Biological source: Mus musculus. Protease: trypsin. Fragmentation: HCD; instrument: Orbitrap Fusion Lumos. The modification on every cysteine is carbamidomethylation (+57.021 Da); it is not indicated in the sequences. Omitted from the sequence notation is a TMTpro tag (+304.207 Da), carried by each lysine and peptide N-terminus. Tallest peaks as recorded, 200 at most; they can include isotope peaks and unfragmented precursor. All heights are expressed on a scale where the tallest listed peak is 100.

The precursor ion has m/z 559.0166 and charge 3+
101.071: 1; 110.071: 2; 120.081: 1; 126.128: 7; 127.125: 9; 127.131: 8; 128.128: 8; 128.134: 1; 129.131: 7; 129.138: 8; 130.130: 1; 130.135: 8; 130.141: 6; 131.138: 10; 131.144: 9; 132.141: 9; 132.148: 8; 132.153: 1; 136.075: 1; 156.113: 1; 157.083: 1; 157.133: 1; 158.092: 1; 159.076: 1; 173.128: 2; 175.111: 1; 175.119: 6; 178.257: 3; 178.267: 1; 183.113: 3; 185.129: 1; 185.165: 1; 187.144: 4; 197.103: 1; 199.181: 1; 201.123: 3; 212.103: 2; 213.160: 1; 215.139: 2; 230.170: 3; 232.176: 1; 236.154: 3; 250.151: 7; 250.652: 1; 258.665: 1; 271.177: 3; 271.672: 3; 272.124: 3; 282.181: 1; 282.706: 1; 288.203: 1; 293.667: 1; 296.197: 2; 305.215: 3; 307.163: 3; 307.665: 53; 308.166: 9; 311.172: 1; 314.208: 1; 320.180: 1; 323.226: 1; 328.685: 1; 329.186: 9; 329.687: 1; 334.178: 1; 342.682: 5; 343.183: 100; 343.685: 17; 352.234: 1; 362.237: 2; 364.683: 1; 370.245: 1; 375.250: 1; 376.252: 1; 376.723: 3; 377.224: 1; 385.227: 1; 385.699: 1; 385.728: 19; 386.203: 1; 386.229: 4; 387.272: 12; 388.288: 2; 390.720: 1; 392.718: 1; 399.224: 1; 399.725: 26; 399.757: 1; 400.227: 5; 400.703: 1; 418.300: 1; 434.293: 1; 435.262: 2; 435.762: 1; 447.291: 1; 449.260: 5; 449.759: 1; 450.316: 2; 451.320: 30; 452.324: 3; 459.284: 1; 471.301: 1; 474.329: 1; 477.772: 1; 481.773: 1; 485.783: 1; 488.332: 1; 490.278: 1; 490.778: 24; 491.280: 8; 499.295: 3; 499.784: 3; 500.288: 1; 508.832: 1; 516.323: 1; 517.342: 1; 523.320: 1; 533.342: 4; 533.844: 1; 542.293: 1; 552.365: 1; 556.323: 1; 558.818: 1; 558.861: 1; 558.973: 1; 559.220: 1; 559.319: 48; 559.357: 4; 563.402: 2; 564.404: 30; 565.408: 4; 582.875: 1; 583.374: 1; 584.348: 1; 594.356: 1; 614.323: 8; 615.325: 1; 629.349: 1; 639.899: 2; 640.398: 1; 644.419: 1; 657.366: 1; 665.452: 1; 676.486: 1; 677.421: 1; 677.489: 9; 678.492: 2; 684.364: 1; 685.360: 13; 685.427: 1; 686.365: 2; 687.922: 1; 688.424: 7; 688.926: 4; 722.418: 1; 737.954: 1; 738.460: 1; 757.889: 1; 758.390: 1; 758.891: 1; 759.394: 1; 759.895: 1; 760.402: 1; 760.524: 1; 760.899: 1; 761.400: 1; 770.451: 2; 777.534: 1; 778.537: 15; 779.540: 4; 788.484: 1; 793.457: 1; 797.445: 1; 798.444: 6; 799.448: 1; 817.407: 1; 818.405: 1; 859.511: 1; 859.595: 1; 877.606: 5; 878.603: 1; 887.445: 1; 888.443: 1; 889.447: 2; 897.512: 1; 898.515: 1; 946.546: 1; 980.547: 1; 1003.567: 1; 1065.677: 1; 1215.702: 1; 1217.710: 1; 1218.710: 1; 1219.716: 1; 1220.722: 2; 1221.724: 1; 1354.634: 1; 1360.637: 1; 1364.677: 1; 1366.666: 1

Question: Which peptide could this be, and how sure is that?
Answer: GHDAIVTLLK
Estimated confidence: 99%
Close rivals: -

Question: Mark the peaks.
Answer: 110.071 (imm. H), 126.128 (reporter), 127.125 (reporter), 127.131 (reporter), 128.128 (reporter), 128.134 (reporter), 129.131 (reporter), 129.138 (reporter), 130.130 (reporter), 130.135 (reporter), 130.141 (reporter), 131.138 (reporter), 131.144 (reporter), 132.141 (reporter), 132.148 (reporter), 132.153 (reporter), 157.133 (internal-AI-CO), 173.128 (internal-VT-CO), 183.113 (internal-VT-H2O), 185.129 (internal-AI), 185.165 (internal-IV-CO), 187.144 (internal-TL-CO), 201.123 (internal-VT), 213.160 (internal-IV), 215.139 (internal-TL), 250.151 (b2 2+), 250.652 (b2 2+ isotope), 282.706 (y2 2+), 296.197 (internal-IVT-H2O), 305.215 (intact tag), 307.665 (b3 2+), 308.166 (b3 2+ isotope), 314.208 (internal-IVT), 334.178 (b4-H2O 2+), 343.183 (b4 2+), 343.685 (b4 2+ isotope), 362.237 (b1), 390.720 (b5-H2O 2+), 399.224 (internal-DAIV), 399.725 (b5 2+), 400.227 (b5 2+ isotope), 434.293 (y1-NH3), 449.260 (b6 2+), 449.759 (b6 2+ isotope), 451.320 (y1), 452.324 (y1 isotope), 471.301 (a2), 490.778 (b7-H2O 2+), 491.280 (b7-H2O 2+ isotope), 499.295 (b2), 499.784 (b7 2+), 500.288 (b7 2+ isotope), 556.323 (b8 2+), 564.404 (y2), 565.408 (y2 isotope), 614.323 (b3), 615.325 (b3 isotope), 657.366 (a4), 677.489 (y3), 678.492 (y3 isotope), 685.360 (b4), 686.365 (b4 isotope), 760.524 (y4-H2O), 770.451 (a5), 778.537 (y4), 779.540 (y4 isotope), 798.444 (b5), 799.448 (b5 isotope), 859.595 (y5-H2O), 877.606 (y5), 878.603 (y5 isotope), 897.512 (b6), 898.515 (b6 isotope), 980.547 (b7-H2O)

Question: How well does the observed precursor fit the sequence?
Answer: The theoretical m/z is 559.0181, which gives an error of -2.7 ppm.

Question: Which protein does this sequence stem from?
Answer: Serine/threonine-protein kinase TNNI3K (Tnni3k, Q5GIG6), residues 392 to 401.